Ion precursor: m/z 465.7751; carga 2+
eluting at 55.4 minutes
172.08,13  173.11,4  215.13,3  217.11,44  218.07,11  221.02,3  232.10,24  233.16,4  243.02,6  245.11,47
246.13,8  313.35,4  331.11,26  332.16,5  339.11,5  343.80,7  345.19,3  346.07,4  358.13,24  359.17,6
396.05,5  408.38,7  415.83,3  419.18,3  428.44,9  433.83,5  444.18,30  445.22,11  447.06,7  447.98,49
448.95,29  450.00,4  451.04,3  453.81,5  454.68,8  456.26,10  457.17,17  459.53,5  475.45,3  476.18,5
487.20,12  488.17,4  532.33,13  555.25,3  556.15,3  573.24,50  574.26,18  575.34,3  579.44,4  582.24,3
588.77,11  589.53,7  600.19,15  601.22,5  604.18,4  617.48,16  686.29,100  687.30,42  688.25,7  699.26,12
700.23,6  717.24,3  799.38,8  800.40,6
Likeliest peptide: MLLELVGR 0.99
Modified residues: none; Formula: C41H75N11O11S; Calculated mass: 929.5368 Da; Precursor error: -1.3 ppm
Interpreted peaks: a2 (217.11); y2 (232.10); b2 (245.11); y3 (331.11); b3 (358.13); b3 M+1 (359.17); y4 (444.18); y4 M+1 (445.22); b4 (487.20); b4 M+1 (488.17); y5-H2O (555.25); y5 (573.24); y5 M+1 (574.26); b5-H2O (582.24); b5 (600.19); b5 M+1 (601.22); y6 (686.29); y6 M+1 (687.30); b6 (699.26); b6 M+1 (700.23); y7 (799.38)

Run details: Peptides were generated by digestion with trypsin. For these spectra the fragmentation method was CID. Fragment tolerance: 0.5 m/z.